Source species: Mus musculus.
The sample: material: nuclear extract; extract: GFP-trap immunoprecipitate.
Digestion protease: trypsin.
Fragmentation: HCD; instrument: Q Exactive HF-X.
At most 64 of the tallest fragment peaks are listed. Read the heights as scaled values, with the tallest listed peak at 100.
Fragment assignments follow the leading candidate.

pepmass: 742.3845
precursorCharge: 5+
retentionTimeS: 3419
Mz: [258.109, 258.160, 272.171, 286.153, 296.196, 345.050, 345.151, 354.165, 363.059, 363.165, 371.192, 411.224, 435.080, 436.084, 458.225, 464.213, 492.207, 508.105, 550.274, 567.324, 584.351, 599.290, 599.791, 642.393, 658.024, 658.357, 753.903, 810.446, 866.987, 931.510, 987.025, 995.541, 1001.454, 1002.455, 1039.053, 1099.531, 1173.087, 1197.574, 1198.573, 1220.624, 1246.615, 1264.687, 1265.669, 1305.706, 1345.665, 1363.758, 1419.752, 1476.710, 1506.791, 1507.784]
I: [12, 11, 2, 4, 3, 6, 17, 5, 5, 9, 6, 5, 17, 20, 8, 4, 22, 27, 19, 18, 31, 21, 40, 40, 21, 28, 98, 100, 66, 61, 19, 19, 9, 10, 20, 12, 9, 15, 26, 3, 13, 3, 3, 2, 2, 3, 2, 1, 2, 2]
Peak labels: 258.160 is b2; 550.274 is y11++; 567.324 is b10++; 584.351 is b5; 1099.531 is y11; 1173.087 is y22++; 1264.687 is b11; 1363.758 is b12
Best match: RTVINPPQNLMVPEVGIDLNRHDPKPNAGDDSAK (possible, 60%)